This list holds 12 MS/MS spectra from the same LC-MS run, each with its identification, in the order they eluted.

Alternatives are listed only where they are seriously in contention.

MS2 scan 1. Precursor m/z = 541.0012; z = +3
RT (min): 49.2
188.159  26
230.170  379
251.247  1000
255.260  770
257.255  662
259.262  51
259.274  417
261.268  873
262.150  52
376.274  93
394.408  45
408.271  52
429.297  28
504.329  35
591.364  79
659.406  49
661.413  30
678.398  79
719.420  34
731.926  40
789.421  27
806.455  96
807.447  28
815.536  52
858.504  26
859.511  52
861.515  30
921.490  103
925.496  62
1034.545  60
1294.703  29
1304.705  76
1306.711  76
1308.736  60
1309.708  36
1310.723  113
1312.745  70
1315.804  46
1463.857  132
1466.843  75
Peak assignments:
m/z 230.170: intact tag
m/z 376.274: y1
m/z 408.271: b3²⁺
m/z 504.329: y2
m/z 591.364: y3
m/z 678.398: y4
m/z 789.421: y5-NH3
m/z 806.455: y5
m/z 815.536: b3
Interpretation: [TMT6plex]-K[TMT6plex]LDQSSQK[TMT6plex] (prob. 0.90)
Modified residues: a TMT 6/10/11-plex tag on the N-terminus, a TMT 6/10/11-plex tag on K1 and a TMT 6/10/11-plex tag on K8
Elemental formula: C62[13C]12H128N15[15N]3O21
Cleavages seen: 5 of 7
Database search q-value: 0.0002
Source protein: DUF4455 domain-containing protein (MGAL_10B074286, A0A8B6C920)

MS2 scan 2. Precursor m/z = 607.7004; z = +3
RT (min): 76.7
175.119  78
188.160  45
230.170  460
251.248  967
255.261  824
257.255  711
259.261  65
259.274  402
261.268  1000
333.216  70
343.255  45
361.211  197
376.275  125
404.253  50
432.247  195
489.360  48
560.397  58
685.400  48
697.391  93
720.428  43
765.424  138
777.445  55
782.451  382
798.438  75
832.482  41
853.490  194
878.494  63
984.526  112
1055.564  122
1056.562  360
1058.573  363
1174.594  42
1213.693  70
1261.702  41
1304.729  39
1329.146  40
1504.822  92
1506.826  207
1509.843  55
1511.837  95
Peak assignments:
m/z 230.170: intact tag
m/z 343.255: b1
m/z 376.275: y1
m/z 489.360: y2
m/z 560.397: y3
m/z 720.428: y4
m/z 777.445: y5
m/z 878.494: y6
m/z 1261.702: b7
Interpretation: [TMT6plex]-IK[TMT6plex]NETGC[Carbamidomethyl]AIK[TMT6plex] (prob. 0.90)
Modified residues: a TMT 6/10/11-plex tag on the N-terminus, a TMT 6/10/11-plex tag on K2, carbamidomethylation on C7 and a TMT 6/10/11-plex tag on K10
Elemental formula: C71[13C]12H144N17[15N]3O22S
Cleavages seen: 7 of 9
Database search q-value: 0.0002

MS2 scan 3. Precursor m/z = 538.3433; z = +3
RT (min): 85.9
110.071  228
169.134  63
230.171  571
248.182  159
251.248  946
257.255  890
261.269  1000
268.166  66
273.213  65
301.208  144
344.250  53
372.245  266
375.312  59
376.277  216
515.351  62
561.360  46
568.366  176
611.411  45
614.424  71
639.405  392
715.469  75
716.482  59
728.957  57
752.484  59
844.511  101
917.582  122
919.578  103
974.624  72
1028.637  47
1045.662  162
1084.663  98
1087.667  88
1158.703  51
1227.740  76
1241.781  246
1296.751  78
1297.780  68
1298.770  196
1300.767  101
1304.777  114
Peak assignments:
m/z 230.171: intact tag
m/z 268.166: internal APV
m/z 273.213: a1
m/z 301.208: b1
m/z 344.250: a2
m/z 372.245: b2
m/z 376.277: y1
m/z 515.351: y2-NH3
m/z 568.366: b4
m/z 611.411: a5
m/z 614.424: y3-NH3
m/z 639.405: b5
m/z 715.469: y4-NH3
m/z 752.484: b6
m/z 844.511: y5-NH3
m/z 974.624: y6
m/z 1028.637: y7-NH3
m/z 1045.662: y7
m/z 1241.781: y9
Interpretation: [TMT6plex]-AAPVAIETVRK[TMT6plex] (prob. 0.99)
Modified residues: a TMT 6/10/11-plex tag on the N-terminus and a TMT 6/10/11-plex tag on K11
Elemental formula: C67[13C]8H131N17[15N]2O19
Cleavages seen: 6 of 10
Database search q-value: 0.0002

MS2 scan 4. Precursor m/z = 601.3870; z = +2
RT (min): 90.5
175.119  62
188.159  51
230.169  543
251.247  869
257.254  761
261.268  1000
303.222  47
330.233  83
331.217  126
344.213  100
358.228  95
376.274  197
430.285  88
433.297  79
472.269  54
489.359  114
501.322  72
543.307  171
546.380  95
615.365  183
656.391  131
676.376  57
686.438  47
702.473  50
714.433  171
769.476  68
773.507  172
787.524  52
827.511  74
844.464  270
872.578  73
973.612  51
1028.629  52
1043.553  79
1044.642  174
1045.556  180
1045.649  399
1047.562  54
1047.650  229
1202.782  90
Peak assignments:
m/z 230.169: intact tag
m/z 330.233: y4²⁺
m/z 344.213: b1
m/z 376.274: y1
m/z 433.297: y2
m/z 472.269: b3
m/z 543.307: b4
m/z 546.380: y3
m/z 656.391: b5
m/z 769.476: b6
m/z 787.524: y6
Interpretation: [TMT6plex]-NAGAIIGK[TMT6plex] (prob. 0.90)
Modified residues: a TMT 6/10/11-plex tag on the N-terminus and a TMT 6/10/11-plex tag on K8
Elemental formula: C48[13C]8H98N12[15N]2O14
Cleavages seen: 7 of 7
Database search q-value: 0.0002

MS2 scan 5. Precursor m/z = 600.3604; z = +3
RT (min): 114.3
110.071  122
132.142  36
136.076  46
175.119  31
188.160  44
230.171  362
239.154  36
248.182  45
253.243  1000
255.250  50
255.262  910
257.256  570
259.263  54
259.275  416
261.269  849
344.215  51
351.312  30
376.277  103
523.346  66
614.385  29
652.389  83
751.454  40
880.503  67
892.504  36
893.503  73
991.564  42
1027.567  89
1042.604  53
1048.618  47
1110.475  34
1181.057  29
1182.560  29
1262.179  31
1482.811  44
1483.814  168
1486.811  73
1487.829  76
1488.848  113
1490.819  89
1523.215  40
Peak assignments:
m/z 230.171: intact tag
m/z 344.215: b1
m/z 376.277: y1
m/z 523.346: y2
m/z 652.389: y3
m/z 751.454: y4
m/z 880.503: y5
m/z 1027.567: y6
m/z 1048.618: b5
Interpretation: [TMT6plex]-NAK[TMT6plex]FEVEFK[TMT6plex] (prob. 0.90)
Modified residues: a TMT 6/10/11-plex tag on the N-terminus, a TMT 6/10/11-plex tag on K3 and a TMT 6/10/11-plex tag on K9
Elemental formula: C76[13C]12H138N15[15N]3O21
Cleavages seen: 7 of 8
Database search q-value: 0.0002
Source protein: Uncharacterized protein (MGAL_10B077548, A0A8B6G9E9)

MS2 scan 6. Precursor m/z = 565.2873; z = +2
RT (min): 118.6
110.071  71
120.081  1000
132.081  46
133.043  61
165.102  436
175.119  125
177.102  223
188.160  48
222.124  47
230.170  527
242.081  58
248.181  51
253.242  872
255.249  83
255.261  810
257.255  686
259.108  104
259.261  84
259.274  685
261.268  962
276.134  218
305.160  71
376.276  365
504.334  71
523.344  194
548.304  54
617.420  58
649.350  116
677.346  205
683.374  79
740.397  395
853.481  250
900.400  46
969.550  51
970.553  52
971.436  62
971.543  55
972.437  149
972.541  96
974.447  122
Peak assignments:
m/z 120.081: Imm-F
m/z 175.119: y1
m/z 230.170: intact tag
m/z 305.160: y2-NH3
m/z 548.304: b4
m/z 649.350: a5
m/z 677.346: b5
Interpretation: [TMT6plex]-GGFGEMFR (prob. 0.90)
Modified residues: a TMT 6/10/11-plex tag on the N-terminus
Elemental formula: C48[13C]4H77N12[15N]O13S
Cleavages seen: 3 of 7
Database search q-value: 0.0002
Source protein: Outer membrane protein insertion porin family (MGAL_10B019487, A0A8B6BL78)

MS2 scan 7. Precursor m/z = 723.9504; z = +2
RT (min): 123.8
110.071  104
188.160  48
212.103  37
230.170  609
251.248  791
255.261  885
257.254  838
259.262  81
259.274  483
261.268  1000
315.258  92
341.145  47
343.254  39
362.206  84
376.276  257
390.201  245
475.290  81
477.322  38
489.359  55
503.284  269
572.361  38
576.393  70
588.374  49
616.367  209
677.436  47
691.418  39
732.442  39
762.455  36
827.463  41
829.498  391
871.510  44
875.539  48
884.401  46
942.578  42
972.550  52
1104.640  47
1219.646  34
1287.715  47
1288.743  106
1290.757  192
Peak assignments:
m/z 230.170: intact tag
m/z 315.258: a1
m/z 343.254: b1
m/z 376.276: y1
m/z 572.361: b3
m/z 576.393: y3
m/z 691.418: y4
m/z 762.455: y5
m/z 871.510: b6
m/z 875.539: y6
m/z 972.550: b7
m/z 1104.640: y8
Interpretation: [TMT6plex]-IQTLADTVK[TMT6plex] (prob. 0.90)
Modified residues: a TMT 6/10/11-plex tag on the N-terminus and a TMT 6/10/11-plex tag on K9
Elemental formula: C59[13C]8H117N13[15N]2O19
Cleavages seen: 7 of 8
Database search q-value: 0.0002

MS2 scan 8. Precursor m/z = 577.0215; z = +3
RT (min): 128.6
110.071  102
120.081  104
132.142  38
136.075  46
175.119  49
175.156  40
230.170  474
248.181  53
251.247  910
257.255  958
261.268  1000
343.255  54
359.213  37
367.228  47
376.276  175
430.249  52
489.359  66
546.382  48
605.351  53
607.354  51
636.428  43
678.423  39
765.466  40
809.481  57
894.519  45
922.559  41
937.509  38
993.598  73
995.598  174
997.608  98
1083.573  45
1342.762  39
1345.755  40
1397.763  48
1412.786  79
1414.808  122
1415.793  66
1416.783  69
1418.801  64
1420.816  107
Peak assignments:
m/z 120.081: Imm-F
m/z 230.170: intact tag
m/z 376.276: y1
m/z 489.359: y2
m/z 636.428: y3
m/z 765.466: y4
m/z 894.519: y5
Interpretation: [TMT6plex]-TK[TMT6plex]FEEFLK[TMT6plex] (prob. 0.90)
Modified residues: a TMT 6/10/11-plex tag on the N-terminus, a TMT 6/10/11-plex tag on K2 and a TMT 6/10/11-plex tag on K8
Elemental formula: C74[13C]12H136N13[15N]3O20
Cleavages seen: 5 of 7
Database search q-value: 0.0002

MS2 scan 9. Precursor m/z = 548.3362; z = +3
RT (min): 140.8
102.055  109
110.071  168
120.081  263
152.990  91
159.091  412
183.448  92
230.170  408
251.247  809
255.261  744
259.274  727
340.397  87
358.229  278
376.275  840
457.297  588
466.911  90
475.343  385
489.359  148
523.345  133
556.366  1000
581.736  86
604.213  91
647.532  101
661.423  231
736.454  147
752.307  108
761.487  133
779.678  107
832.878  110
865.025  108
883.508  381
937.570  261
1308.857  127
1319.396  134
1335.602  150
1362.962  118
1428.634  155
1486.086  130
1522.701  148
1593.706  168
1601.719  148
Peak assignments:
m/z 102.055: Imm-E
m/z 159.091: Imm-W
m/z 230.170: intact tag
m/z 358.229: b1
m/z 376.275: y1
m/z 457.297: b2
m/z 475.343: y2
m/z 556.366: b3
m/z 661.423: y3
m/z 736.454: b5-H2O
m/z 883.508: b6
Interpretation: [TMT6plex]-QVVPTEVWVK[TMT6plex] (prob. 0.99)
Modified residues: a TMT 6/10/11-plex tag on the N-terminus and a TMT 6/10/11-plex tag on K10
Elemental formula: C72[13C]8H129N15[15N]2O19
Cleavages seen: 7 of 9
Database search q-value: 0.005
Source protein: Adenylate kinase (MGAL_10B092028, A0A8B6H7L7)

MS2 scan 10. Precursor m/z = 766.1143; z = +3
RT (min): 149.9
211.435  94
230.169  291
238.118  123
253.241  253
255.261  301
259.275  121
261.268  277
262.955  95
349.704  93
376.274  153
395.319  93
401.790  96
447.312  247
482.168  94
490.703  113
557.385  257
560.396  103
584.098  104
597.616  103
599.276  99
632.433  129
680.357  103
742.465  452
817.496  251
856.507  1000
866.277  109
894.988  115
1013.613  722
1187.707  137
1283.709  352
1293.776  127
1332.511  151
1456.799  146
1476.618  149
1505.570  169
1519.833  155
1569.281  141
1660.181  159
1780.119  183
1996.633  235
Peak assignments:
m/z 230.169: intact tag
m/z 376.274: y1
m/z 447.312: y2
m/z 557.385: b3
m/z 560.396: y3
m/z 742.465: b5
m/z 817.496: y6
m/z 856.507: b6
m/z 1013.613: y8
m/z 1283.709: b11
m/z 1519.833: b14-NH3
Interpretation: [TMT6plex]-LITGQNPASATPVGEALAK[TMT6plex] (prob. 0.90)
Modified residues: a TMT 6/10/11-plex tag on the N-terminus and a TMT 6/10/11-plex tag on K19
Elemental formula: C96[13C]8H176N24[15N]2O31
Cleavages seen: 8 of 18
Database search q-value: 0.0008
Source protein: DJ-1/PfpI domain-containing protein (MGAL_10B009790, A0A8B6DHR2)

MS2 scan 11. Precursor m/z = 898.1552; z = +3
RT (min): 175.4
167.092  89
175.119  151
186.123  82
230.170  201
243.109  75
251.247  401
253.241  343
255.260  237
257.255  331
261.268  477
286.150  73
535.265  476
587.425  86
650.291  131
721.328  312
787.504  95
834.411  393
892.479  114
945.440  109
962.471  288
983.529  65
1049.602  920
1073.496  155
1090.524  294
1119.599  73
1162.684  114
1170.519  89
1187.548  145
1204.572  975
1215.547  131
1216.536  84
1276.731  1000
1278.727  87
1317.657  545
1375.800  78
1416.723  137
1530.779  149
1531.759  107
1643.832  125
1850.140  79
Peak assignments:
m/z 175.119: y1
m/z 230.170: intact tag
m/z 243.109: internal NQ
m/z 286.150: y2-NH3
m/z 535.265: y4
m/z 587.425: b1
m/z 650.291: y5
m/z 721.328: y6
m/z 787.504: b3
m/z 834.411: y7
m/z 892.479: precursor-NH3³⁺
m/z 945.440: y8-NH3
m/z 962.471: y8
m/z 1049.602: b5
m/z 1073.496: y9-NH3
m/z 1090.524: y9
m/z 1162.684: b6
m/z 1187.548: y10-NH3
m/z 1204.572: y10
m/z 1276.731: b7
m/z 1317.657: y11
m/z 1375.800: b8
m/z 1416.723: y12
m/z 1530.779: y13
Interpretation: [TMT6plex]-K[TMT6plex]AEFDINVLNQQLADMTQR (prob. 0.99)
Modified residues: a TMT 6/10/11-plex tag on the N-terminus and a TMT 6/10/11-plex tag on K1
Elemental formula: C111[13C]8H196N30[15N]2O36S
Cleavages seen: 14 of 18
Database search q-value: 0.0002
Source protein: IF rod domain-containing protein (MGAL_10B045472, A0A8B6FYZ0)

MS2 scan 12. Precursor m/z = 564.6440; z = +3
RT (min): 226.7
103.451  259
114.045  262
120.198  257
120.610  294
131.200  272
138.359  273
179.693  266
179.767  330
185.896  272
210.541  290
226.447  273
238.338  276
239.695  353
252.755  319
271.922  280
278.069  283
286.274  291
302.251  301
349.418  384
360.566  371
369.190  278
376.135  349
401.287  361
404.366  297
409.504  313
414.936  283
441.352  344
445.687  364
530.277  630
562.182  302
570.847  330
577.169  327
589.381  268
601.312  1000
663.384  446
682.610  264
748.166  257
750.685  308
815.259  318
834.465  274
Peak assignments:
m/z 401.287: y3
m/z 530.277: b3
m/z 601.312: b4
m/z 663.384: y5
Interpretation: [TMT6plex]-NADALDSLFDLIR (prob. 0.90)
Modified residues: a TMT 6/10/11-plex tag on the N-terminus
Elemental formula: C72[13C]4H123N18[15N]O24
Cleavages seen: 4 of 12
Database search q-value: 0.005
Source protein: Solute carrier family 1 (Glial high affinity glutamate transporter), member 3 (MGAL_10B075882, A0A8B6GLD9)

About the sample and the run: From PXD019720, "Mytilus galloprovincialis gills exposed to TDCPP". The specimen is from Mytilus galloprovincialis. Gill proteins extracted in urea/thiourea/CHAPS, pooled (4 gills), acetone-precipitated, reduced, alkylated, trypsin-digested, TMT6plex-labelled, high-pH reversed-phase fractionated (8 fractions); nanoLC-MS/MS on an LTQ Orbitrap Elite. Conditions of this sample: run type: fraction series; material: gills; mixed conditions: control, solvent control (acetone) and TDCPP 10 µg/L at 7 and 28 days; extract: high pH reversed-phase peptide fraction; fraction: fraction 6. Protease for the digest: trypsin. The experiment used LTQ Orbitrap Elite as its mass spectrometer.